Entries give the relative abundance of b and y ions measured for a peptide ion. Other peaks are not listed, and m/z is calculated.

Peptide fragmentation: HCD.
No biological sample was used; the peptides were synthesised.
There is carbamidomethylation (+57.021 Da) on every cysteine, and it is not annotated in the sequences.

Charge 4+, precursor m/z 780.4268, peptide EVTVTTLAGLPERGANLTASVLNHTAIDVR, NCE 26
* 175.119;6 "y1"
* 229.118;36 "b2"
* 274.187;100 "y2"
* 330.166;25 "b3"
* 389.214;4 "y3"
* 406.225;3 "y7(2+)"
* 429.234;9 "b4"
* 463.246;2 "y8(2+)"
* 466.256;1 "y13(3+)"
* 519.788;4 "y9(2+)"
* 530.282;5 "b5"
* 569.322;4 "y10(2+)"
* 573.336;5 "y5"
* 612.838;3 "y11(2+)"
* 631.330;3 "b6"
* 648.357;4 "y12(2+)"
* 674.383;10 "y6"
* 684.380;2 "b13(2+)"
* 698.881;5 "y13(2+)"
* 712.050;27 "y20(3+)"
* 744.414;4 "b7"
* 748.409;5 "b15(2+)"
* 749.745;9 "y21(3+)"
* 755.423;2 "y14(2+)"
* 768.752;63 "y22(3+)"
* 792.431;71 "y23(3+)"
* 811.442;7 "y7"
* 812.444;5 "y15(2+)"
* 815.451;3 "b8"
* 830.126;33 "y24(3+)"
* 863.808;43 "y25(3+)"
* 897.491;83 "y26(3+)"
* 925.485;11 "y8"
* 930.514;17 "y27(3+)"
* 954.524;3 "y18(2+)"
* 964.196;37 "y28(3+)"
* 1038.569;8 "y9"
* 1152.625;3 "y22(2+)"
* 1309.201;3 "b26(2+)"

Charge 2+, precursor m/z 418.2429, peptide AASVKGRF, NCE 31
* 143.081;39 "b2"
* 166.086;1 "y1"
* 230.114;24 "b3"
* 254.156;14 "y4(2+)"
* 303.690;15 "y5(2+)"
* 322.187;2 "y2"
* 329.182;1 "b4"
* 335.703;8 "b7(2+)"
* 347.206;69 "y6(2+)"
* 379.209;53 "y3"
* 382.724;41 "y7(2+)"
* 507.304;100 "y4"
* 606.372;35 "y5"
* 693.404;81 "y6"
* 764.441;9 "y7"

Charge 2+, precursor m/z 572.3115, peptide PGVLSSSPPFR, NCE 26
* 155.081;33 "b2"
* 175.119;5 "y1"
* 254.150;69 "b3"
* 367.234;31 "b4"
* 419.240;5 "y3"
* 445.740;1 "y8(2+)"
* 454.266;15 "b5"
* 495.274;3 "y9(2+)"
* 516.293;37 "y4"
* 541.298;4 "b6"
* 603.325;23 "y5"
* 628.330;7 "b7"
* 690.357;44 "y6"
* 725.383;1 "b8"
* 777.389;100 "y7"
* 890.473;64 "y8"
* 989.541;10 "y9"
* 1046.563;21 "y10"

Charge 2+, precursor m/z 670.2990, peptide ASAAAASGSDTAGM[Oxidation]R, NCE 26
* 230.114;14 "b3"
* 301.151;40 "b4"
* 372.188;34 "b5"
* 443.225;17 "b6"
* 753.320;18 "y7"
* 810.341;63 "y8"
* 897.373;100 "y9"
* 968.410;75 "y10"
* 1039.447;31 "y11"